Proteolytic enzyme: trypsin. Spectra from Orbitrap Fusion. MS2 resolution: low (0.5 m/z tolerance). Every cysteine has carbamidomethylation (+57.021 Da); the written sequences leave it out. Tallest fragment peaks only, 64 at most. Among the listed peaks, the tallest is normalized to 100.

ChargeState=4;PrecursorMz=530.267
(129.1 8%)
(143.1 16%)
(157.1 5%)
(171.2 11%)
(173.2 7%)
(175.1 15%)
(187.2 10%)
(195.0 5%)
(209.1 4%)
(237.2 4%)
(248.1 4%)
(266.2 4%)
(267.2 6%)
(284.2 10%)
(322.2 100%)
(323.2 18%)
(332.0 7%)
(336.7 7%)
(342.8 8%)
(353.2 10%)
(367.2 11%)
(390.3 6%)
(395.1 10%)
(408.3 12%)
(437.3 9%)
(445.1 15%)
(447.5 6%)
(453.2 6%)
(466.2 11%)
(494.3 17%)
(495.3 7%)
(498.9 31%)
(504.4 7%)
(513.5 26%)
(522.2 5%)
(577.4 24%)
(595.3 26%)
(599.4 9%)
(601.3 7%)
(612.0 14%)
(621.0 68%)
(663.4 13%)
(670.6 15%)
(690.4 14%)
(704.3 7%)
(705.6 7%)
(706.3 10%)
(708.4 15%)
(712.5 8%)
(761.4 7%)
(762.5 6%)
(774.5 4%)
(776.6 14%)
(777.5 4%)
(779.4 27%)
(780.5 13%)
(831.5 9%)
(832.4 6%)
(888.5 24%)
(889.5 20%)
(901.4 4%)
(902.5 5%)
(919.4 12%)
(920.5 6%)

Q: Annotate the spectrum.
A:
175.1: y1
322.2: y2
437.3: y3
774.5: y6
831.5: y7
888.5: y8
513.5: y9(2+)
577.4: y11(2+)
621.0: y12(2+)
670.6: y13(2+)
706.3: y14(2+)
129.1: b2
395.1: b4
494.3: b5
595.3: b6
708.4: b7
779.4: b8
390.3: b8(2+)
157.1: y1-18
690.4: b7-18
761.4: b8-18
367.2: a4
495.3: b5 isotope
780.5: b8 isotope

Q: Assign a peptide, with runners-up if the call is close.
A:
#1 GAEHVTIAVSGAHGGHTVDFR, 99%

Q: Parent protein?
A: Flavin-containing monooxygenase FMO (MSMEI_1641, I7FGZ2), residues 228 to 248.